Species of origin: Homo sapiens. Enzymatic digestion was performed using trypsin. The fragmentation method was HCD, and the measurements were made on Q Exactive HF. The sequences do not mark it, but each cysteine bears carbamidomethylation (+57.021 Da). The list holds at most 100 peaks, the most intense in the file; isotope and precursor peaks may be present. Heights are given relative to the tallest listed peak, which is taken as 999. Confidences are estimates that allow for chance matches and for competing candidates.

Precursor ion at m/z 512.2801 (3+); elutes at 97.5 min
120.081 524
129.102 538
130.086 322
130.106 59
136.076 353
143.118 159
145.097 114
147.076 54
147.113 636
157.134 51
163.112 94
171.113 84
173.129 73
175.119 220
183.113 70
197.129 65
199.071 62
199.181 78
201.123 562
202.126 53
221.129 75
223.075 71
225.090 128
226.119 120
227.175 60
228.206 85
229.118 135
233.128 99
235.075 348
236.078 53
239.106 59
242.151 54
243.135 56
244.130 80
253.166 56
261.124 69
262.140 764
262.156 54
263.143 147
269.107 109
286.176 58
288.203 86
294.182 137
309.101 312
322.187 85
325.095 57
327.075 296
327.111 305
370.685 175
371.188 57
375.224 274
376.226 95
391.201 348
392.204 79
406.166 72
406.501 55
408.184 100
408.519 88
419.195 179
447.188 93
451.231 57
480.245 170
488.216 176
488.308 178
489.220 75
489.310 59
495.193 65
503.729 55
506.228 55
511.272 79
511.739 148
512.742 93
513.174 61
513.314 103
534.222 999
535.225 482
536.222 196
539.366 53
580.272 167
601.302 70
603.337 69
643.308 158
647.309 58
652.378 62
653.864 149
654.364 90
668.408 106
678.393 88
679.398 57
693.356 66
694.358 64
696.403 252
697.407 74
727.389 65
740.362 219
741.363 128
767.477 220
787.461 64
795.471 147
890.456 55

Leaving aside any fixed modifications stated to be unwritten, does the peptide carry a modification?
No reportable modification.

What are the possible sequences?
#1 DILRPTVPYGEFK | 0.99

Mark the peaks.
147.113	y1
294.182	y2
480.245	y4
643.308	y5
740.362	y6
370.685	y6²⁺
653.864	y11²⁺
229.118	b2
696.403	b6
795.471	b7
129.102	y1-H2O
130.086	y1-NH3
678.393	b6-H2O
201.123	a2
668.408	a6
767.477	a7
447.188	int(PYGE)
120.081	F immonium
136.076	Y immonium
130.106	y1-H2O isotope
202.126	a2 isotope
371.188	y6²⁺ isotope
654.364	y11²⁺ isotope
679.398	b6-H2O isotope
697.407	b6 isotope
741.363	y6 isotope

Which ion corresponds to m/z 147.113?
The peak at m/z 147.113 is y1: the last residue (K), charge 1+.

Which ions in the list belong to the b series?
b2, b6 and b7.

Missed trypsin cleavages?
Missed cleavages: none.